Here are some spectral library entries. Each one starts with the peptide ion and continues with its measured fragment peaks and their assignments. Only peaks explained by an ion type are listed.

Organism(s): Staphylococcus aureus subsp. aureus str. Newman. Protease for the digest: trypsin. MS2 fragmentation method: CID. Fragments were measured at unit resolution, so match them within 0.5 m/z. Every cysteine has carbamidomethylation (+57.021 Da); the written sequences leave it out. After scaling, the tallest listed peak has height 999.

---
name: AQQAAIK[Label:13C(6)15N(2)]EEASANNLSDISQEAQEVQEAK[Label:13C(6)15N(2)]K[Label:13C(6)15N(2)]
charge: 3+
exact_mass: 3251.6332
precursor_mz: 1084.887
mz_array: [569.42,583.37,717.84,752.76,774.37,847.40,975.70,977.68,1046.65,1047.64,1138.93,1175.58,1203.49,1268.06,1335.99,1390.84,1392.16,1463.12,1503.84,1527.24,1705.84,1749.93]
intensity_array: [221,233,334,405,198,265,340,220,417,292,594,356,504,658,751,999,638,194,336,238,203,265]
ion: ["y15+++","b6","b14++","y13++","b15++","y7","y8 or b19++","b9","y9","y9 13C","y21++","y10","y22++ or b23++","y23++ or b24++","y24++","y12","y25++","y27++","y13","y28++","y15","b17"]
Match probability: 99%